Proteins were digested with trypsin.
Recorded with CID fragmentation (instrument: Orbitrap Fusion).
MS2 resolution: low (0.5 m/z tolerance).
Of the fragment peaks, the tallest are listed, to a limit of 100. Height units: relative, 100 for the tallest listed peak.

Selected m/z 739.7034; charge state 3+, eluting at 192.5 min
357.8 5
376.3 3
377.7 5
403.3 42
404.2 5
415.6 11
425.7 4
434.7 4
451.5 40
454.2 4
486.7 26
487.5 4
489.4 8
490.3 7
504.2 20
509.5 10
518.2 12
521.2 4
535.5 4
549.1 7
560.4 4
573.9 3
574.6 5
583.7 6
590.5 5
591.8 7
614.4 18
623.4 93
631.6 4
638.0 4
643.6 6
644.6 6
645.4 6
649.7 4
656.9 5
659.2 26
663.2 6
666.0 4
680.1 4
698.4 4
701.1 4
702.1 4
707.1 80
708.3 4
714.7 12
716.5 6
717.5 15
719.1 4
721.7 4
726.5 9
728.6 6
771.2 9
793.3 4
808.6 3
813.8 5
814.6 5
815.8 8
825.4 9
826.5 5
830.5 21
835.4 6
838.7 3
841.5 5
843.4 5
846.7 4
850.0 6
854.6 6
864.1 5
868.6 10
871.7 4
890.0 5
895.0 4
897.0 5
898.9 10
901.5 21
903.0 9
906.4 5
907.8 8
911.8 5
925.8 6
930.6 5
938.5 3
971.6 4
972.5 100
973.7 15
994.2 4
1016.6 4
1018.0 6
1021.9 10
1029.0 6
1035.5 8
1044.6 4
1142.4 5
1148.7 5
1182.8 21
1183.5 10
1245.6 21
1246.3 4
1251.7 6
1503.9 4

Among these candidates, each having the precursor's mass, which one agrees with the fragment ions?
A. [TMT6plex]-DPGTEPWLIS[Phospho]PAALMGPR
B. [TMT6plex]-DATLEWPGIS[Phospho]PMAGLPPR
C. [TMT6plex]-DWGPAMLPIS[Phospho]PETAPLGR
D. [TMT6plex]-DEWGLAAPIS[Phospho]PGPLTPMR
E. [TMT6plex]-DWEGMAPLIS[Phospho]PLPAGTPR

Answer: D, [TMT6plex]-DEWGLAAPIS[Phospho]PGPLTPMR.

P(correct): 0.99
Annotation: 403.3 -> y3; 404.2 -> y3 iso1; 451.5 -> b6++; 504.2 -> y4; 509.5 -> y9-H2O++; 518.2 -> y9++; 614.4 -> y11-H2O++; 623.4 -> y11++; 645.4 -> y13-H3PO4++; 659.2 -> y12++; 707.1 -> precursor-H3PO4+++; 717.5 -> b4; 808.6 -> b14-H3PO4++; 830.5 -> b5; 868.6 -> y8; 898.9 -> b15-H2O++; 901.5 -> b6; 972.5 -> b7; 973.7 -> b7 iso1; 1021.9 -> b17++; 1035.5 -> y9; 1148.7 -> y10; 1182.8 -> b9; 1245.6 -> y11; 1251.7 -> b10-H3PO4; 1503.9 -> b12